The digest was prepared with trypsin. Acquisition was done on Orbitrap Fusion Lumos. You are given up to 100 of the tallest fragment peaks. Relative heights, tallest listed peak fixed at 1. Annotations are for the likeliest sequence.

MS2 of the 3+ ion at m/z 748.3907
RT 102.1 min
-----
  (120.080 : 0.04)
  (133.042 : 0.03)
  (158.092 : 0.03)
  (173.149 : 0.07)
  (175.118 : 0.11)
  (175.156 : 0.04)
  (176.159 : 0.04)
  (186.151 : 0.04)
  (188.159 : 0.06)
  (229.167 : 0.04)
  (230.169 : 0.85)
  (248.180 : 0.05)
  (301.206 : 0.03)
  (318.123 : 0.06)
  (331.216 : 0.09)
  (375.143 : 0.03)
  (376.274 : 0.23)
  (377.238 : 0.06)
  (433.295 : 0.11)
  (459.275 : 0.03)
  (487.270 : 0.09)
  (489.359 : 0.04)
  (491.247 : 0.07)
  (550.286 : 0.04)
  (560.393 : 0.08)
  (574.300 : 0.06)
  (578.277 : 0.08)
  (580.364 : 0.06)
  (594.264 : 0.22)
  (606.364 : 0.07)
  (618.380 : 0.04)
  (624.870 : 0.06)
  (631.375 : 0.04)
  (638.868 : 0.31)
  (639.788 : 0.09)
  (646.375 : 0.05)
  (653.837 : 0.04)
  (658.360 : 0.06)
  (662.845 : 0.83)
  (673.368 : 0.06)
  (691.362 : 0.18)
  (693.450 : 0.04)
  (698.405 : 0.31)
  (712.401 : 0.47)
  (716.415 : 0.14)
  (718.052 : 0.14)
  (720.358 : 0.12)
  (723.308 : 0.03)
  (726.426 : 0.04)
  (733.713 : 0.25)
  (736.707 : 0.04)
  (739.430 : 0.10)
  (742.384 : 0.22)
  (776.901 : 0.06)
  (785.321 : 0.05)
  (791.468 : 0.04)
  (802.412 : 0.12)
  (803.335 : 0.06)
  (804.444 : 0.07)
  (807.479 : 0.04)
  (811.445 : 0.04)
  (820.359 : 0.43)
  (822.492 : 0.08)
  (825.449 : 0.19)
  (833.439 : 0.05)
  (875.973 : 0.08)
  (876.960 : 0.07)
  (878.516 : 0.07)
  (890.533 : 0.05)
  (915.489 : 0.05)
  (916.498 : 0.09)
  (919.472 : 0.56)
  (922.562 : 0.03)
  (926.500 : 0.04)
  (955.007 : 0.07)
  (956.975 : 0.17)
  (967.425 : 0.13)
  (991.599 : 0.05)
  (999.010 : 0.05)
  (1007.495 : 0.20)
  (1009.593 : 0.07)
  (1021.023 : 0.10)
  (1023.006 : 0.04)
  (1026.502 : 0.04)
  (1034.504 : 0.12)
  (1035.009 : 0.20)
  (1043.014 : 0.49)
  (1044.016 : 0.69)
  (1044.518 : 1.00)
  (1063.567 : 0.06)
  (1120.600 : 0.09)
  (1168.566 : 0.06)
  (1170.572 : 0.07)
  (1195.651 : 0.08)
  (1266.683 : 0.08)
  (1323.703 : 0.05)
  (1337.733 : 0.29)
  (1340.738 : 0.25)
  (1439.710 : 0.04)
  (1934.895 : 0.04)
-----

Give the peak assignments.
cleaved tag (230.169), y(9)++ (662.845), b(6) (919.472), b(8)++ (712.401), y(7) (820.359), b(7)++ (638.868), prec-H2O+++ (742.384), y(5) (594.264), b(10)++ (825.449), b(4) (691.362), y(14)++ (956.975), y(8) (967.425), y(10)++ (720.358), y(1) (175.118), b(1) (331.216), b(3) (578.277), b(11)++ (875.973), b(2) (491.247), b(13)++ (955.007), b(5) (804.444), y(13)++ (876.960), y(11)++ (776.901), y(2)-NH3 (318.123), y(7)-NH3 (803.335), y(12)++ (833.439), b(12)++ (926.500), a(3) (550.286), b(14)-NH3++ (1026.502), F immonium (120.080), y(9)-H2O++ (653.837), y(10) (1439.710), y(3)-NH3 (375.143), C(cam) immonium (133.042), y(1)-NH3 (158.092), y(6) (723.308)

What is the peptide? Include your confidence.
  (tmt)-TC(cam)SLLDK(tmt)FPETTGC(cam)R	almost certain
Apparently also in the isolation window: (tmt)-AGESVELFGK(tmt), 2+, precursor 747.93. Ions: y(1) (376.274), y(2) (433.295), b(3) (487.270), b(4) (574.300), y(3) (580.364), b(5) (673.368), y(4) (693.450), b(6) (802.412), y(5) (822.492), b(7) (915.489)